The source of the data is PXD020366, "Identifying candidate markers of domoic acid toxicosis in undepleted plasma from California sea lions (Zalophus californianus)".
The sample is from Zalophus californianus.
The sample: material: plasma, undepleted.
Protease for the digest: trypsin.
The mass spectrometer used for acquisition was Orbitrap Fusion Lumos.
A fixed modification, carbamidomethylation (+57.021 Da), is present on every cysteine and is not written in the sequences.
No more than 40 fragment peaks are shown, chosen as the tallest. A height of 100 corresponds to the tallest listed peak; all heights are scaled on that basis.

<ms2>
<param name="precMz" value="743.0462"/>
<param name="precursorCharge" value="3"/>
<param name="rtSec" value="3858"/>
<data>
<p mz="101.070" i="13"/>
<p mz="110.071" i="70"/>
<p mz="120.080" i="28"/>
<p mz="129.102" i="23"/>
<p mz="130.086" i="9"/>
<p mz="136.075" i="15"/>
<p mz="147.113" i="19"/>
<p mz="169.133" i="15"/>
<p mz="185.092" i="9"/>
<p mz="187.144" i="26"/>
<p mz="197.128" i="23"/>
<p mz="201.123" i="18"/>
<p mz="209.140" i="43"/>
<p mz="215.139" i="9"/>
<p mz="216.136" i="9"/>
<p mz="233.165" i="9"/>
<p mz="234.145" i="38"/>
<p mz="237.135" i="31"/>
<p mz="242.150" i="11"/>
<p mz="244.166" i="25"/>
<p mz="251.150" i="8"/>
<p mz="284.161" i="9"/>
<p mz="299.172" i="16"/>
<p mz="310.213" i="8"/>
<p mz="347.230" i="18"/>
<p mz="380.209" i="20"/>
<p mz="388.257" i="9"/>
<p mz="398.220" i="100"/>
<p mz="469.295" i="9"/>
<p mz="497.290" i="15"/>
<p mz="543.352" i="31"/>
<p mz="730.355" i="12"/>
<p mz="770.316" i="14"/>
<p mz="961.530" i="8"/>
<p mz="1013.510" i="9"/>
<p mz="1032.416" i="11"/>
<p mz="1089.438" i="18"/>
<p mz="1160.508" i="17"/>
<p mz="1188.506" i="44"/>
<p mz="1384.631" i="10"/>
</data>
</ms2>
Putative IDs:
- FLHVPDTFDGHFDGVPVISK | 90%
Modified residues: none
Chemical formula: C105H151N25O29
Backbone bonds with an ion: 7 of 19
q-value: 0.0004
Protein: Inter-alpha-trypsin inhibitor heavy chain H2 isoform X1 (ITIH2, A0A6J2CZC3)
Location: 223-242
Species: Zalophus californianus
Observed mass: 2226.117 Da
Peak assignments: 147.11 y1; 234.15 y2; 347.23 y3; 543.35 y5; 961.53 y9; 398.22 b3; 497.29 b4; 129.10 y1-H2O; 130.09 y1-NH3; 216.14 y2-H2O; 215.14 y4-NH3²⁺; 380.21 b3-H2O; 233.17 a2; 469.30 a4; 169.13 int. VP-CO; 197.13 int. VP; 201.12 int. IS; 209.14 int. HV-CO; 237.14 int. HV; 251.15 int. LH; 310.21 int. PVI; 110.07 imm. H; 120.08 imm. F